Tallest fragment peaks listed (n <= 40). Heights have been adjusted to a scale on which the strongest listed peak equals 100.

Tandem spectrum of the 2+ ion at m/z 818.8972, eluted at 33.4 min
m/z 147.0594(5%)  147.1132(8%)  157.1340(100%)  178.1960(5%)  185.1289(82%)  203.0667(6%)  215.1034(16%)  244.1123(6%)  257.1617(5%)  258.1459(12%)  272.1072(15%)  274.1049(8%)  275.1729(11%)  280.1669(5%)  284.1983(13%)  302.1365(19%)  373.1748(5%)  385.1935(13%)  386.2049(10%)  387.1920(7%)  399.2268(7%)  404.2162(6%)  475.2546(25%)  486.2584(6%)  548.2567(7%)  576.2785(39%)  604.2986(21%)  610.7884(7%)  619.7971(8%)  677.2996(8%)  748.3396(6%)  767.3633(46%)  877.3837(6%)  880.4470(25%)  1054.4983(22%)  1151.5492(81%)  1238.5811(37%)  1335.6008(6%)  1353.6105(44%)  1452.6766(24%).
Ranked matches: {"AIVDSPC(+71.04)IYEAEQK": "90%"}
Modified residues: propionamide on C7; Formula: C71H113N17O25S; Theoretical neutral mass: 1635.7814 Da
Peak labels: 147.11 y_1 | 157.13 a_2 | 185.13 b_2 | 203.07 internal-DS | 215.10 internal-VD | 244.11 internal-PC(+71.04)-28 | 257.16 y_2-18 | 258.15 y_2-17 | 272.11 internal-PC(+71.04) | 275.17 y_2 | 284.20 b_3 | 302.14 internal-VDS | 385.19 internal-PC(+71.04)I | 386.20 y_3-18 | 387.19 y_3-17 | 399.23 b_4 | 404.22 y_3 | 475.25 y_4 | 486.26 b_5 | 548.26 internal-PC(+71.04)IY | 576.28 y_9^2 | 604.30 y_5 | 610.79 y_10-18^2 | 619.80 y_10^2 | 677.30 internal-PC(+71.04)IYE | 748.34 internal-PC(+71.04)IYEA | 767.36 y_6 | 880.45 y_7 | 1054.50 y_8 | 1151.55 y_9 | 1238.58 y_10 | 1335.60 y_11-18 | 1353.61 y_11 | 1452.68 y_12

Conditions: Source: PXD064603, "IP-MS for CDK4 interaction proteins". The sample was obtained from Homo sapiens. The sample: strain: HEK-293T; material: cells; genotype: Flag-CDK4 overexpression; treatment: anti-Flag immunoprecipitation; time: 48 h after transfection; extract: Flag M2-agarose pull-down, SDS-PAGE. The peptides come from proteins digested with trypsin. Fragmentation: HCD; instrument: Orbitrap Fusion Lumos.